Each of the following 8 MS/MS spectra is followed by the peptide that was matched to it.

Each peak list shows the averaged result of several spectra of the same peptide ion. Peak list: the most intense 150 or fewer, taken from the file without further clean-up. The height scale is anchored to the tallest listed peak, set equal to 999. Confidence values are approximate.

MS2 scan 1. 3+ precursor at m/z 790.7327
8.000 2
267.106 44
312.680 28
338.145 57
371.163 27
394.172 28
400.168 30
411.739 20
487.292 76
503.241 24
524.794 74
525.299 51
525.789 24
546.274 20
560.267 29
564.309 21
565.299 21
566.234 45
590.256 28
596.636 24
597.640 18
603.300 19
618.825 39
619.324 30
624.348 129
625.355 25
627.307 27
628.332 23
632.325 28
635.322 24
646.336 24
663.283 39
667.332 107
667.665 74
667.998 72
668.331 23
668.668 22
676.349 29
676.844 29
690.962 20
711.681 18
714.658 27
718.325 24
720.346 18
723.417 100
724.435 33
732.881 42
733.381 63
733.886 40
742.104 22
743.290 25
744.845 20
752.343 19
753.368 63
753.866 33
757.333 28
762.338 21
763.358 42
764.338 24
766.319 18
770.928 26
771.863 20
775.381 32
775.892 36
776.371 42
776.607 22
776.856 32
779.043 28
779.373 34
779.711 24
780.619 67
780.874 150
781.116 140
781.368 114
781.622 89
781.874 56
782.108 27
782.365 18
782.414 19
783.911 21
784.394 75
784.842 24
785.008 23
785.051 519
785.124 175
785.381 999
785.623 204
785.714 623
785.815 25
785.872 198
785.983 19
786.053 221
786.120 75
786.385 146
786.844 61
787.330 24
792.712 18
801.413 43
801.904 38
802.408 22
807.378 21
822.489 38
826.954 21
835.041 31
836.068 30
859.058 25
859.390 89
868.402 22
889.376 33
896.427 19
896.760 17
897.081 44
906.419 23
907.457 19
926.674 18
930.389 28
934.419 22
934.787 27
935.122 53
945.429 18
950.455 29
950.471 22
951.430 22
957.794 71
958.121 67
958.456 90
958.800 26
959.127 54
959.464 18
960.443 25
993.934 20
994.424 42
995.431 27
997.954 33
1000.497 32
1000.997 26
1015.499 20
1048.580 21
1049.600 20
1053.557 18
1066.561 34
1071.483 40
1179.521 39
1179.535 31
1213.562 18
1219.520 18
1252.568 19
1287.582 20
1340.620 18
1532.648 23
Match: QLEPDWHIDTSPEVVHQLAR
Confidence in the match: 0.99
Peak labels:
* 785.381 = precursor-NH3³⁺+i
* 785.714 = precursor-NH3³⁺+2i
* 785.051 = precursor-NH3³⁺
* 624.348 = y5
* 667.332 = y12-H2O²⁺
* 723.417 = y6
* 487.292 = y4
* 524.794 = y9²⁺
* 733.381 = y13²⁺+i
* 525.299 = y9²⁺+i
* 566.234 = b5-NH3
* 801.413 = y14²⁺
* 732.881 = y13²⁺
* 733.886 = y13²⁺+2i
* 618.825 = y11²⁺
* 801.904 = y14²⁺+i
* 822.489 = y7
* 889.376 = b7-NH3
* 997.954 = b17-NH3²⁺
* 1000.497 = y17²⁺
* 619.324 = y11²⁺+i
* 676.844 = y12²⁺+i
* 676.349 = y12²⁺
* 312.680 = y5²⁺
* 1000.997 = y17²⁺+i
* 625.355 = y5+i
* 764.338 = PDWHID internal
* 906.419 = b7
* 802.408 = y14²⁺+2i
* 1048.580 = y9
* 411.739 = y7²⁺
* 1049.600 = y9+i
* 766.319 = b13-NH3²⁺

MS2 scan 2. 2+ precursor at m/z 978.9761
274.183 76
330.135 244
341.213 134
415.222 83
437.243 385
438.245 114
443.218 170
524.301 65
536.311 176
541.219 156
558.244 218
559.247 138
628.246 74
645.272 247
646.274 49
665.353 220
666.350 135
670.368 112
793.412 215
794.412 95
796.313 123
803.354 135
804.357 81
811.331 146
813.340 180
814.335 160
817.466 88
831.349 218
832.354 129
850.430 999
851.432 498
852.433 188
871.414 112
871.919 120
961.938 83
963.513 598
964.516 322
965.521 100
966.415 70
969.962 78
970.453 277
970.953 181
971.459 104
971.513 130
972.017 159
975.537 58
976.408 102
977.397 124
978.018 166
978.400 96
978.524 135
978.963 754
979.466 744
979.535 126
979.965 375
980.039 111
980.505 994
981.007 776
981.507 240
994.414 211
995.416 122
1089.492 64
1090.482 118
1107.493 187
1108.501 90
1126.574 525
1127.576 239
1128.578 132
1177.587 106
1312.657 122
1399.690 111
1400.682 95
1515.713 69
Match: SQNLDSWYLGQEVYVR
Confidence in the match: 0.99
Peak labels:
* 850.430 = y7
* 978.963 = precursor²⁺
* 979.466 = precursor²⁺+i
* 963.513 = y8
* 1126.574 = y9
* 851.432 = y7+i
* 437.243 = y3
* 979.965 = precursor²⁺+2i
* 964.516 = y8+i
* 970.453 = precursor-NH3²⁺
* 645.272 = b6
* 330.135 = b3
* 1127.576 = y9+i
* 665.353 = y5
* 831.349 = b7
* 558.244 = b5
* 793.412 = y6
* 994.414 = b8
* 852.433 = y7+2i
* 1107.493 = b9
* 970.953 = precursor-NH3²⁺+i
* 813.340 = b7-H2O
* 536.311 = y4
* 443.218 = b4
* 814.335 = b7-H2O+i
* 541.219 = b5-NH3
* 559.247 = b5+i
* 803.354 = a7
* 666.350 = y5+i
* 1128.578 = y9+2i
* 832.354 = b7+i
* 977.397 = b8-H2O+i
* 1312.657 = y10
* 995.416 = b8+i
* 871.919 = y14²⁺+i
* 1090.482 = b9-NH3
* 438.245 = y3+i
* 871.414 = y14²⁺
* 1399.690 = y11
* 971.459 = precursor-NH3²⁺+2i
* 976.408 = b8-H2O
* 965.521 = y8+2i
* 978.400 = b8-H2O+2i
* 794.412 = y6+i
* 1400.682 = y11+i
* 1108.501 = b9+i
* 415.222 = a4
* 804.357 = a7+i
* 969.962 = precursor-H2O²⁺
* 274.183 = y2
* 628.246 = b6-NH3
* 966.415 = a8
* 1089.492 = b9-H2O
* 646.274 = b6+i

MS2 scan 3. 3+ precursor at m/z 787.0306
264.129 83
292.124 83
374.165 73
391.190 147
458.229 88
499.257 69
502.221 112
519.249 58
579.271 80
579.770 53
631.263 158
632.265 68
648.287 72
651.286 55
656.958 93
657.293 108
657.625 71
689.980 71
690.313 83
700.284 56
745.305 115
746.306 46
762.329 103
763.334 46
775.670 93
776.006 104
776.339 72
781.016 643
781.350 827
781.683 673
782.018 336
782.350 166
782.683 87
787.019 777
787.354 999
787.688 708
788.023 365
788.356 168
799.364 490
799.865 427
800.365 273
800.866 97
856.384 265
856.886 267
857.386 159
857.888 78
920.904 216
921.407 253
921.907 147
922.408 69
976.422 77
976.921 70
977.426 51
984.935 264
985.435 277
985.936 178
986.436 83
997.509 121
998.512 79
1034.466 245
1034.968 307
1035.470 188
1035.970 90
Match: QYVQENPDEVC[Carbamidomethyl]PAGWKPGER
Confidence in the match: 0.90
Peak labels:
* 787.354 = precursor³⁺+i
* 781.350 = precursor-H2O³⁺+i
* 787.019 = precursor³⁺
* 787.688 = precursor³⁺+2i
* 781.683 = precursor-H2O³⁺+2i
* 781.016 = precursor-H2O³⁺
* 799.364 = y14²⁺
* 799.865 = y14²⁺+i
* 788.023 = precursor³⁺+3i
* 782.018 = precursor-H2O³⁺+3i
* 1034.968 = y18²⁺+i
* 985.435 = y17²⁺+i
* 800.365 = y14²⁺+2i
* 856.886 = y15²⁺+i
* 856.384 = y15²⁺
* 984.935 = y17²⁺
* 921.407 = y16²⁺+i
* 1034.466 = y18²⁺
* 920.904 = y16²⁺
* 1035.470 = y18²⁺+2i
* 985.936 = y17²⁺+2i
* 857.386 = y15²⁺+2i
* 631.263 = b5-NH3
* 921.907 = y16²⁺+2i
* 391.190 = b3
* 997.509 = y9
* 745.305 = b6-NH3
* 502.221 = b4-NH3
* 657.293 = y17³⁺+i
* 762.329 = b6
* 800.866 = y14²⁺+3i
* 656.958 = y17³⁺
* 1035.970 = y18²⁺+3i
* 458.229 = y4
* 986.436 = y17²⁺+3i
* 292.124 = b2
* 264.129 = a2
* 690.313 = y18³⁺+i
* 579.271 = y10²⁺
* 998.512 = y9+i
* 857.888 = y15²⁺+3i
* 976.422 = y17-NH3²⁺
* 374.165 = b3-NH3
* 648.287 = b5
* 689.980 = y18³⁺
* 657.625 = y17³⁺+2i
* 976.921 = y17-NH3²⁺+i
* 922.408 = y16²⁺+3i
* 499.257 = y9²⁺
* 632.265 = b5-NH3+i
* 519.249 = b4
* 579.770 = y10²⁺+i
* 977.426 = y17-NH3²⁺+2i
* 746.306 = b6-NH3+i
* 763.334 = b6+i

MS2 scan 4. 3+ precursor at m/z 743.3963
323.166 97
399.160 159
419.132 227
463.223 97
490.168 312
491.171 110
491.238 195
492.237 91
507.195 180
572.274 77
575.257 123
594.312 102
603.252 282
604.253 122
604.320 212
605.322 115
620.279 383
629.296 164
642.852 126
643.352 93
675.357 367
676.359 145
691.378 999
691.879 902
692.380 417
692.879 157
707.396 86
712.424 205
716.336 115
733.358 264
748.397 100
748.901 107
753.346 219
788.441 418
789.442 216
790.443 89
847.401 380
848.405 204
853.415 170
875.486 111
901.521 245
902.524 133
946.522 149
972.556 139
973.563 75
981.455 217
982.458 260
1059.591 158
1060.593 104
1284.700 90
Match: QFC[Carbamidomethyl]AIINPPQSAILAIGSAEK
Confidence in the match: 0.99
Peak labels:
* 691.378 = y14²⁺
* 691.879 = y14²⁺+i
* 788.441 = y8
* 692.380 = y14²⁺+2i
* 620.279 = b5
* 847.401 = b7
* 675.357 = y7
* 490.168 = b4-NH3
* 603.252 = b5-NH3
* 733.358 = b6
* 901.521 = y9
* 419.132 = b3-NH3
* 789.442 = y8+i
* 604.320 = y6
* 848.405 = b7+i
* 491.238 = y5
* 507.195 = b4
* 1059.591 = y11
* 692.879 = y14²⁺+3i
* 676.359 = y7+i
* 972.556 = y10
* 902.524 = y9+i
* 642.852 = y13²⁺
* 604.253 = b5-NH3+i
* 716.336 = b6-NH3
* 605.322 = y6+i
* 491.171 = b4-NH3+i
* 748.901 = y15²⁺+i
* 1060.593 = y11+i
* 594.312 = PPQSAI internal
* 748.397 = y15²⁺
* 323.166 = PPQ internal
* 643.352 = y13²⁺+i
* 492.237 = y5+i
* 1284.700 = y13
* 790.443 = y8+2i
* 973.563 = y10+i

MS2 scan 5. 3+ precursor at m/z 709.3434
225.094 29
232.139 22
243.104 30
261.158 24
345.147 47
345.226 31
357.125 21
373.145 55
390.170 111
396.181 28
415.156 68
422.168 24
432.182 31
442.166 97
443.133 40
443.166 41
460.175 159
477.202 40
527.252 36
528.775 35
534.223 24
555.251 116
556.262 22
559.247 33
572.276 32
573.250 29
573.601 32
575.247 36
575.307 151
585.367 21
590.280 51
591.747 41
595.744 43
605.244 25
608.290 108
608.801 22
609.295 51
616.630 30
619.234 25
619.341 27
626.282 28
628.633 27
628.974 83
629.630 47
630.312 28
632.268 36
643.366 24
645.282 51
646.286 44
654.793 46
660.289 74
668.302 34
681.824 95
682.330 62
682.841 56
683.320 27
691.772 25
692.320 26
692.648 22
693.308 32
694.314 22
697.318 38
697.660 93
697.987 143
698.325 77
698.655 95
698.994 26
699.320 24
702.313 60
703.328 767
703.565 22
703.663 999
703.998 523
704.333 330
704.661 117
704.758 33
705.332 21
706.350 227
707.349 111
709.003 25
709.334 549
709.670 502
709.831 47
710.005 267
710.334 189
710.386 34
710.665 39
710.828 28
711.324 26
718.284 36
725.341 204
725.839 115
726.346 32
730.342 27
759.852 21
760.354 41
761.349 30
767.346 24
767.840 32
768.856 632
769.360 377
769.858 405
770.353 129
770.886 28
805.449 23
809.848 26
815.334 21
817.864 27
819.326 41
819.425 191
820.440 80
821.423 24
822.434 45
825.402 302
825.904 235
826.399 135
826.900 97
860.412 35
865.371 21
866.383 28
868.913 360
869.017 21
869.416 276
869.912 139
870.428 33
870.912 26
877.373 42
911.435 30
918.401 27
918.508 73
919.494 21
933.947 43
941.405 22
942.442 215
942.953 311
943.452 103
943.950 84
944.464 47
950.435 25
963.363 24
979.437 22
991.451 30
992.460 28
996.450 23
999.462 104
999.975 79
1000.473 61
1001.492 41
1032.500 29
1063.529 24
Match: QNFSLSSFC[Carbamidomethyl]HVLMTEIGR
Confidence in the match: 0.99
Peak labels:
* 703.663 = precursor-H2O³⁺+i
* 703.328 = precursor-H2O³⁺
* 768.856 = y13²⁺
* 709.334 = precursor³⁺
* 703.998 = precursor-H2O³⁺+2i
* 709.670 = precursor³⁺+i
* 769.858 = y13²⁺+2i
* 769.360 = y13²⁺+i
* 868.913 = y15²⁺
* 704.333 = precursor-H2O³⁺+3i
* 942.953 = y16²⁺+i
* 825.402 = y14²⁺
* 869.416 = y15²⁺+i
* 710.005 = precursor³⁺+2i
* 825.904 = y14²⁺+i
* 706.350 = y6
* 942.442 = y16²⁺
* 725.341 = y12²⁺
* 819.425 = y7
* 710.334 = precursor³⁺+3i
* 460.175 = b4-NH3
* 575.307 = y5
* 869.912 = y15²⁺+2i
* 826.399 = y14²⁺+2i
* 770.353 = y13²⁺+3i
* 725.839 = y12²⁺+i
* 707.349 = y6+i
* 390.170 = b3
* 608.290 = y10²⁺
* 999.462 = y17²⁺
* 943.452 = y16²⁺+2i
* 826.900 = y14²⁺+3i
* 681.824 = y11²⁺
* 943.950 = y16²⁺+3i
* 820.440 = y7+i
* 999.975 = y17²⁺+i
* 660.289 = b6-NH3
* 918.508 = y8
* 682.330 = y11²⁺+i
* 1000.473 = y17²⁺+2i
* 702.313 = b12-NH3²⁺
* 682.841 = y11²⁺+2i
* 373.145 = b3-NH3
* 590.280 = b5
* 645.282 = b11-H2O²⁺
* 933.947 = y16-NH3²⁺
* 595.744 = b10-H2O²⁺
* 760.354 = y13-NH3²⁺
* 477.202 = b4
* 860.412 = y15-NH3²⁺
* 870.428 = y15²⁺+3i
* 572.276 = b5-H2O
* 726.346 = y12²⁺+2i
* 767.840 = b13-NH3²⁺
* 345.226 = y3
* 243.104 = b2
* 911.435 = b8
* 225.094 = b2-H2O
* 573.250 = b5-NH3
* 628.633 = y16³⁺
* 817.864 = b14-H2O²⁺
* 767.346 = b13-H2O²⁺
* 608.801 = y10²⁺+i
* 232.139 = y2
* 759.852 = y13-H2O²⁺

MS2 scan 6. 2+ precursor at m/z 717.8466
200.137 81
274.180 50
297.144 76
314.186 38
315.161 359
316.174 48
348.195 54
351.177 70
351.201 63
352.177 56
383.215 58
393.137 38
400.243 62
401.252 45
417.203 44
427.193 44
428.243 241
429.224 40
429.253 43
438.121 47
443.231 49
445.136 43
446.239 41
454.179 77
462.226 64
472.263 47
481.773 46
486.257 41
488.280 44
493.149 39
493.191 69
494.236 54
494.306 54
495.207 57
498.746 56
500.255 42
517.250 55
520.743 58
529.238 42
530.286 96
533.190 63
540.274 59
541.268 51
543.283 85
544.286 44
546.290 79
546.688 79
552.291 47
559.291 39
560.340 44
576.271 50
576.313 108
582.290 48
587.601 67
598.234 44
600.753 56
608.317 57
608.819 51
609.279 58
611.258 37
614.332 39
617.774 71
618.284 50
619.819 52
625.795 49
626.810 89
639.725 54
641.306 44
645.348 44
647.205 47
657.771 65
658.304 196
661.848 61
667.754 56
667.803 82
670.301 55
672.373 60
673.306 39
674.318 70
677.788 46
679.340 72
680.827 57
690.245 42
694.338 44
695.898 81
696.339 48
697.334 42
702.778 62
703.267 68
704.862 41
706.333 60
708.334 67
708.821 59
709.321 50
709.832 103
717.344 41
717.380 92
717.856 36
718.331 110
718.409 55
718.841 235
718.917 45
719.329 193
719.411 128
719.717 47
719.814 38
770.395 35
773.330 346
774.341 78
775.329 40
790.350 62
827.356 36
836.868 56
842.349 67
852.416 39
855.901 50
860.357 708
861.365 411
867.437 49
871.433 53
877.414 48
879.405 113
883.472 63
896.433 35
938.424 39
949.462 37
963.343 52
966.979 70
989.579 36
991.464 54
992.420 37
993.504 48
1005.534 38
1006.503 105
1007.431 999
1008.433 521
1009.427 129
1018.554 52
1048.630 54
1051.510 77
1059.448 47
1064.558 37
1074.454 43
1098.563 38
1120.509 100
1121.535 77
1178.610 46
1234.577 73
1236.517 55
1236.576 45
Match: SINIFSDDGPDVR
Confidence in the match: 0.99
Peak labels:
* 1007.431 = y9
* 860.357 = y8
* 1008.433 = y9+i
* 861.365 = y8+i
* 315.161 = b3
* 773.330 = y7
* 428.243 = b4
* 658.304 = y6
* 1009.427 = y9+2i
* 1120.509 = y10
* 543.283 = y5
* 774.341 = y7+i
* 297.144 = b3-H2O
* 617.774 = y11²⁺
* 674.318 = y12²⁺
* 842.349 = y8-H2O
* 462.226 = NIFS internal
* 400.243 = a4
* 708.821 = precursor-H2O²⁺
* 495.207 = y9-H2O²⁺
* 618.284 = y11²⁺+i
* 709.321 = precursor-H2O²⁺+i
* 274.180 = y2
* 488.280 = INIF internal
* 544.286 = y5+i
* 429.253 = b4+i
* 486.257 = y4

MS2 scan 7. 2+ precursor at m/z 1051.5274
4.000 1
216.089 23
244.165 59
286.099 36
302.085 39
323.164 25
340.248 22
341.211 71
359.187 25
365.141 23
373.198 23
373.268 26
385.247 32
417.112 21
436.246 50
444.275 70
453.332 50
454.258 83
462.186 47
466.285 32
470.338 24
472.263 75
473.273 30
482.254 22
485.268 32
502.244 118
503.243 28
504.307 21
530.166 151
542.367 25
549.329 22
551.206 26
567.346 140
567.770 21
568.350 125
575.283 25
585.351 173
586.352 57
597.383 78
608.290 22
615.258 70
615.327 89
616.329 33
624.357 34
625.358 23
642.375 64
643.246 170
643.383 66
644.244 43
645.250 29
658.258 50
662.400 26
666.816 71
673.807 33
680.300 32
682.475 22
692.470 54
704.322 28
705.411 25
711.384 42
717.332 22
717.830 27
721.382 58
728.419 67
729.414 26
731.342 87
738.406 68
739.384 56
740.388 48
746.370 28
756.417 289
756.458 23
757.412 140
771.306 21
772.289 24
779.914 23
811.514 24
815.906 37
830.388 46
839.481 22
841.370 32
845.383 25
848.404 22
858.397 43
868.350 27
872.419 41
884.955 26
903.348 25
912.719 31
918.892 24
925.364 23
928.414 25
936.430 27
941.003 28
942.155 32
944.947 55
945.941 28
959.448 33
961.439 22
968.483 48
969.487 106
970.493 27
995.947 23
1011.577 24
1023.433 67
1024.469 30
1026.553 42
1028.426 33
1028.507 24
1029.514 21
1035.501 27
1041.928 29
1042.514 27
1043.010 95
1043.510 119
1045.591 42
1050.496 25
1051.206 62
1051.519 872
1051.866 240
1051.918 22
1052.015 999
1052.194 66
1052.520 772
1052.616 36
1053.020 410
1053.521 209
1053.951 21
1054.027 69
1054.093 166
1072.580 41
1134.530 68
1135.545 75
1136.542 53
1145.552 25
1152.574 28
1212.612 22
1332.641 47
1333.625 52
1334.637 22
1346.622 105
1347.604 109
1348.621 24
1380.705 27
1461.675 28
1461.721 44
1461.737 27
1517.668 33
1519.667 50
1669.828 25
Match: TIGSLLGNPDPSGFMIEEPK
Confidence in the match: 0.99
Peak labels:
* 1052.015 = precursor²⁺+i
* 1051.519 = precursor²⁺
* 1052.520 = precursor²⁺+2i
* 1053.020 = precursor²⁺+3i
* 756.417 = b8
* 585.351 = b6
* 567.346 = b6-H2O
* 757.412 = b8+i
* 1043.510 = precursor-NH3²⁺+i
* 502.244 = y4
* 1347.604 = y12+i
* 1346.622 = y12
* 1043.010 = precursor-NH3²⁺
* 615.327 = y5
* 454.258 = b5-H2O
* 1135.545 = b12-NH3
* 472.263 = b5
* 444.275 = a5
* 738.406 = b8-H2O
* 1134.530 = y10
* 728.419 = a8
* 642.375 = b7
* 244.165 = y2
* 586.352 = b6+i
* 739.384 = b8-NH3
* 1136.542 = b12-NH3+i
* 740.388 = b8-NH3+i
* 968.483 = b10
* 872.419 = y16²⁺
* 624.357 = b7-H2O
* 1517.668 = y14
* 616.329 = y5+i
* 673.807 = y12²⁺
* 473.273 = b5+i
* 746.370 = y6
* 1152.574 = b12
* 503.243 = y4+i
* 1042.514 = precursor-H2O²⁺
* 729.414 = a8+i
* 359.187 = b4
* 1348.621 = y12+2i
* 373.198 = y3
* 625.358 = b7-H2O+i
* 567.770 = y10²⁺

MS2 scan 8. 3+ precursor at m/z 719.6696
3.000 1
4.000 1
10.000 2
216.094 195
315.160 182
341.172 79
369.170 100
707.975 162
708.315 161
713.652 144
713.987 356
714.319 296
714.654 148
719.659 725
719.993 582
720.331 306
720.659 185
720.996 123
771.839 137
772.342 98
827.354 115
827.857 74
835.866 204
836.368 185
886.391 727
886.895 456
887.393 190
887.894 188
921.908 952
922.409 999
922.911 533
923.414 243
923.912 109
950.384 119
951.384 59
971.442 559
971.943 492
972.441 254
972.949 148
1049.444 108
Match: TNVATQEGAHVVEDDVDETK
Confidence in the match: 0.90
Peak labels:
* 922.409 = y17²⁺+i
* 921.908 = y17²⁺
* 886.391 = y16²⁺
* 719.659 = precursor³⁺
* 719.993 = precursor³⁺+i
* 971.442 = y18²⁺
* 922.911 = y17²⁺+2i
* 971.943 = y18²⁺+i
* 886.895 = y16²⁺+i
* 713.987 = precursor-NH3³⁺
* 720.331 = precursor³⁺+2i
* 714.319 = precursor-NH3³⁺+i
* 972.441 = y18²⁺+2i
* 923.414 = y17²⁺+3i
* 835.866 = y15²⁺
* 216.094 = b2
* 887.393 = y16²⁺+2i
* 887.894 = y16²⁺+3i
* 720.659 = precursor³⁺+3i
* 836.368 = y15²⁺+i
* 315.160 = b3
* 972.949 = y18²⁺+3i
* 714.654 = precursor-NH3³⁺+2i
* 713.652 = precursor-H2O³⁺
* 771.839 = y14²⁺
* 950.384 = y8
* 827.354 = y15-NH3²⁺
* 1049.444 = y9
* 369.170 = b4-NH3
* 772.342 = y14²⁺+i
* 827.857 = y15-NH3²⁺+i
* 951.384 = y8+i

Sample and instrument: Origin (species): Zea mays. The method of fragmentation was CID.